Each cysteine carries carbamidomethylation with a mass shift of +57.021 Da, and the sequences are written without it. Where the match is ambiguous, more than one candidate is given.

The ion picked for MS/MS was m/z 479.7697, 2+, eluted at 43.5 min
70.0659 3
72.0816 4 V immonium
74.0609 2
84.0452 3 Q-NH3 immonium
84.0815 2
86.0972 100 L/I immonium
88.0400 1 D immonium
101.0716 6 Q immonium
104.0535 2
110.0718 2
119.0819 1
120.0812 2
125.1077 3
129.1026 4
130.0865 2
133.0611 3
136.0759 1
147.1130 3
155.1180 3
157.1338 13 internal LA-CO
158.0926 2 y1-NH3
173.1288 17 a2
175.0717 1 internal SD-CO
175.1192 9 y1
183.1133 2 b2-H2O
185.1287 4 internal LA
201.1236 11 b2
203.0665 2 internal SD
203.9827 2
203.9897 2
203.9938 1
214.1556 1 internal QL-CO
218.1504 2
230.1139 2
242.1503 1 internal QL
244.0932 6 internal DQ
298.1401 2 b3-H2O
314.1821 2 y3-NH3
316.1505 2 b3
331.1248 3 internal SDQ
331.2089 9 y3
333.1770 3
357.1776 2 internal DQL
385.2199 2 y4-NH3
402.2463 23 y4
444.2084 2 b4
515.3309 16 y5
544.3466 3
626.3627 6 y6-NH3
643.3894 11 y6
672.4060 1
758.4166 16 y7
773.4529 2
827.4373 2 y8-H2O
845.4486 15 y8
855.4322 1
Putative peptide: LSDQLAGVR (0.99)
Modifications: none
Calculated mass: 957.5243 Da
Backbone bonds with an ion: 7 of 8
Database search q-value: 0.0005
Termini: one end was not made by the enzyme

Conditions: The proteins underwent trypsin digestion. The instrument in this experiment was Q Exactive.